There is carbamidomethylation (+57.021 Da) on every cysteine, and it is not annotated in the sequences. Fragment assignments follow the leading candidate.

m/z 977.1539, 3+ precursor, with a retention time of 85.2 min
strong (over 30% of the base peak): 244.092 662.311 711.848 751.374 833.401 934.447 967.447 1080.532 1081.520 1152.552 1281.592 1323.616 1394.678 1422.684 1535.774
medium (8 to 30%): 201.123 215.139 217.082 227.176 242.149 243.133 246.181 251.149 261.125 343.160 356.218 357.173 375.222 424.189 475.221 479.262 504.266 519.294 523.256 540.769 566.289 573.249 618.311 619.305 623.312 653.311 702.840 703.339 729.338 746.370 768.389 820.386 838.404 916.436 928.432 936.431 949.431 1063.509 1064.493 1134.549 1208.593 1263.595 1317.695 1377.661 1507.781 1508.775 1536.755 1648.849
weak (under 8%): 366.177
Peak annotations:
  246.181 y2 +VK
  375.222 y3 +E
  504.266 y4 +E
  618.311 y5 +N
  746.370 y6 +Q
  833.401 y7 +S
  934.447 y8 +T
  1081.520 y9 +F
  1152.552 y10 +A
  1281.592 y11 +E
  1394.678 y12 +L
  1507.781 y13 +I
  251.149 b2 +HL
  366.177 b3 +D
  479.262 b4 +L
  566.289 b5 +S
  623.312 b6 +G
  751.374 b7 +Q
  838.404 b8 +S
  967.447 b9 +E
  1080.532 b10 +I
  540.769 b10(2+)
  1208.593 b11 +Q
  1323.616 b12 +D
  662.311 b12(2+)
  1422.684 b13 +V
  711.848 b13(2+)
  1535.774 b14 +I
  768.389 b14(2+)
  1648.849 b15 +L
  729.338 y6-NH3
  916.436 y8-H2O
  1064.493 y9-NH3
  1134.549 y10-H2O
  1263.595 y11-H2O
  1377.661 y12-NH3
  820.386 b8-H2O
  949.431 b9-H2O
  475.221 b9-H2O(2+)
  1063.509 b10-NH3
  653.311 b12-H2O(2+)
  702.840 b13-H2O(2+)
  703.339 b13-NH3(2+)
  201.123 internal-LS
  215.139 internal-EI-CO
  217.082 internal-SE
  227.176 internal-IL
  242.149 internal-IQ
  243.133 internal-EI
  244.092 internal-QD
  343.160 internal-QDV
  356.218 internal-ILE
  357.173 internal-IQD
  1508.775 y13 13C
Best hit: HLDLSGQSEIQDVILEAFTSQNEEVK
Reliability: high
Competing matches: -
Mods: none; Calculated mass: 2928.4353 Da; Error: +1.6 ppm; Share of listed intensity explained: 91%; Cleavages seen: 23 of 25; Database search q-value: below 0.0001; Protein match: TATA-binding protein interacting (TIP20) domain-containing protein (DPMN_021261, A0A9D4SBN0); Protein's organism: Dreissena polymorpha; Order not fixed by the main ion series: H1-L2, V25-K26

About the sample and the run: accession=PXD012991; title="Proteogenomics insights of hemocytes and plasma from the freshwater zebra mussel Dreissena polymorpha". Sample organism: Dreissena polymorpha. Enzyme used for proteolysis: trypsin. Spectra from Q Exactive.